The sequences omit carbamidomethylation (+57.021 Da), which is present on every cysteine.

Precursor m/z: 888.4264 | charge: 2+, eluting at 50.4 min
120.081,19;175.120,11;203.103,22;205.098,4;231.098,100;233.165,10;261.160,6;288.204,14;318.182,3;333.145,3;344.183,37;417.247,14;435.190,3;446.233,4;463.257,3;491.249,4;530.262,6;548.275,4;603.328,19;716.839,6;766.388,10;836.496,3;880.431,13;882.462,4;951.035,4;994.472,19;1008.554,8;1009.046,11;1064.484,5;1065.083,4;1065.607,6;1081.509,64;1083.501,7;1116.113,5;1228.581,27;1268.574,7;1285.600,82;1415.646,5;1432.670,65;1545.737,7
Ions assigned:
- 175.120: y1
- 288.204: y2
- 417.247: y3
- 603.328: y4
- 766.388: y5
- 880.431: y6
- 994.472: y7
- 1081.509: y8
- 1228.581: y9
- 1285.600: y10
- 1432.670: y11
- 716.839: y11++
- 1545.737: y12
- 231.098: b2
- 344.183: b3
- 491.249: b4
- 548.275: b5
- 1064.484: y8-NH3
- 1268.574: y10-NH3
- 1415.646: y11-NH3
- 530.262: b5-H2O
- 203.103: a2
- 463.257: a4
- 205.098: internal-FG
- 233.165: internal-IF-CO
- 261.160: internal-IF
- 318.182: internal-IFG
- 120.081: F immonium
Leading candidate: TEIFGFSNNYWELR
Assignment confidence: 0.99
Formula: C83H114N20O24 | Monoisotopic mass: 1774.8315 Da | Error: +3.8 ppm | Cleavages seen: 12 of 13 | Protein: Sister chromatid cohesion protein DCC1 (DSCC1, Q9BVC3) | Position in protein: 116-129

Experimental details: Sample origin: Homo sapiens. The method of fragmentation was HCD.